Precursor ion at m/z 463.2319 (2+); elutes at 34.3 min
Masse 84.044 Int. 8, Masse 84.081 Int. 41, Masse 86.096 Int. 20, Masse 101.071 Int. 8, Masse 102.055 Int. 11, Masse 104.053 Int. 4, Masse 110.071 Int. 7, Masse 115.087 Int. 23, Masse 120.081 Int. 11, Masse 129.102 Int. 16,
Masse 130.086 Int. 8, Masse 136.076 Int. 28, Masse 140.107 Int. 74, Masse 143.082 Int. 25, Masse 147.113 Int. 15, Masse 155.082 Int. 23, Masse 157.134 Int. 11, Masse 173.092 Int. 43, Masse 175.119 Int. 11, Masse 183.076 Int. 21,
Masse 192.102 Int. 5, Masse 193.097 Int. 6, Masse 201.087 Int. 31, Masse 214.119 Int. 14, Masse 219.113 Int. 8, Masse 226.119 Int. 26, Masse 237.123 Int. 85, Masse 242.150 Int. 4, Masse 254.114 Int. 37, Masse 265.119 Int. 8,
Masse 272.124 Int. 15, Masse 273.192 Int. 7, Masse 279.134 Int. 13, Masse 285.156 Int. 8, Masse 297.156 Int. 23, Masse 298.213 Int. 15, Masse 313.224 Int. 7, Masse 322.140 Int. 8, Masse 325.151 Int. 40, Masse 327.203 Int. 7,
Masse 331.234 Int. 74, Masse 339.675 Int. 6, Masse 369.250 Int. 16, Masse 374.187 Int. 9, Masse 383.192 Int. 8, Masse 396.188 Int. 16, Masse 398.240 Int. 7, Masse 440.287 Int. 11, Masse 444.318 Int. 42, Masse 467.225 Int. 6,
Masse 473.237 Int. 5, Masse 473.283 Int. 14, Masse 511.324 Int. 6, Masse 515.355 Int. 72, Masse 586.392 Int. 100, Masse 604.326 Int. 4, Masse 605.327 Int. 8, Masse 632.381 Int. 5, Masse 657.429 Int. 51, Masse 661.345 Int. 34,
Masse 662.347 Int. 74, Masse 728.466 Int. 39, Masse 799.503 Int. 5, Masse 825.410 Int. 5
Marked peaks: 175.119: y1 +R, 473.283: y4 +GK[Propionyl]G, 604.326: y5 +M, 661.345: y6 +G, 265.119: b2 +TY, 322.140: b3 +G, 237.123: a2, 104.053: Imm-M, 136.076: Imm-Y
Proposed sequence: TYGMGK[Propionyl]GR
Certainty: about even, 40%
Competing matches: nothing close
Observed mass: 924.449 Da

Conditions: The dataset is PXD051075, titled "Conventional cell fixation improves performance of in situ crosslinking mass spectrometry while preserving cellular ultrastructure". Organisms in this study: Escherichia coli and Homo sapiens. Experimental condition: strain: A549; material: cells; treatment: no fixation; dose: 1 mM labeling reagent; time: 30 min labeling; medium: Ham's F-12K with 10% FBS. Proteins were digested with trypsin. The peptide ions were fragmented by HCD; the mass spectrometer was Orbitrap Eclipse.